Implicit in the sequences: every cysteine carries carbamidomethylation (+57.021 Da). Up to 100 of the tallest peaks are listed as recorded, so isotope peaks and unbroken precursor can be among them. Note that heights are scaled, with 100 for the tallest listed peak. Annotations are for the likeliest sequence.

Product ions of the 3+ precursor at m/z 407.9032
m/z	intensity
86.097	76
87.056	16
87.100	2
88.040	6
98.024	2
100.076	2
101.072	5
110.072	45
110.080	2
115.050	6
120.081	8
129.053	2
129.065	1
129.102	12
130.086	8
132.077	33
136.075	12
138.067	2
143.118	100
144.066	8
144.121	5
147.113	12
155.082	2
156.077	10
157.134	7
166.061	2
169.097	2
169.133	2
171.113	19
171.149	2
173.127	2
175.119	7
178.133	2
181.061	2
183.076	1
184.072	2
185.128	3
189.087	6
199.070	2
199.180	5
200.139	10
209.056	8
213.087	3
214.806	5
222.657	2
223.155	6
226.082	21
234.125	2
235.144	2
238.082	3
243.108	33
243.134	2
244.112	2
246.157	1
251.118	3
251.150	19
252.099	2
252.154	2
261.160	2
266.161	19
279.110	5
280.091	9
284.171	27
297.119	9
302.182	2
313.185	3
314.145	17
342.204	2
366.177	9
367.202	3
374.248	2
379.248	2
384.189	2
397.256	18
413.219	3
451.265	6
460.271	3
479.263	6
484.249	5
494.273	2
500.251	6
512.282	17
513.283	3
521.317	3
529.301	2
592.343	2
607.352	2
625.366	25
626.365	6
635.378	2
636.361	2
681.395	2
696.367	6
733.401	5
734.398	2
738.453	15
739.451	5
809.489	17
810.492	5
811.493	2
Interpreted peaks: y1 147.113 | y2 284.171 | y3 397.256 | y4 512.282 | y5 625.366 | y5^2+ 313.185 | y6 738.453 | y7 809.489 | b2 171.113 | b4 413.219 | b5 484.249 | y1-H2O 129.102 | y1-NH3 130.086 | y2-H2O 266.161 | y3-H2O 379.248 | y4-H2O 494.273 | y5-H2O 607.352 | y8-H2O^2+ 460.271 | a2 143.118 | internal AL-CO 157.134 | internal AL 185.128 | internal LH-CO 223.155 | internal NQ 243.108 | internal LH 251.150 | internal NQA 314.145 | internal LLD 342.204 | internal DLH 366.177 | internal LDLH 479.263 | immonium L/I 86.097 | immonium N 87.056 | immonium D 88.040 | immonium Q 101.072 | immonium H 110.072 | immonium L/I 13C 87.100 | a2 13C 144.121 | internal NQ 13C 244.112 | internal LH 13C 252.154 | y4 13C 513.283 | y5 13C 626.365 | y6 13C 739.451 | y7 13C 810.492 | y7 13C2 811.493
Match: AVNQALLDLHK, 99%
Modified residues: none; Chemical formula: C54H92N16O16; Calculated monoisotopic mass: 1220.6877 Da; Mass error: +0.0 ppm; Explained intensity: 69%; Cleavages seen: 8 of 10; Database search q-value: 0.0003; Source protein: Ferritin (DPMN_109292, A0A9D4KAD2); Protein positions: 107-117; Species: Dreissena polymorpha; Neutral mass: 1220.688 Da

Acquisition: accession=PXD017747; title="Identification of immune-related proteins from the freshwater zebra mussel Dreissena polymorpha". The biological source of the sample is Dreissena polymorpha. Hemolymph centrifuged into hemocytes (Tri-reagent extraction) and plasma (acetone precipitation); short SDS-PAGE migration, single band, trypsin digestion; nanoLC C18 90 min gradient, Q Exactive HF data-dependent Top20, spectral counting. The proteins were cleaved with trypsin. Measured on Q Exactive HF.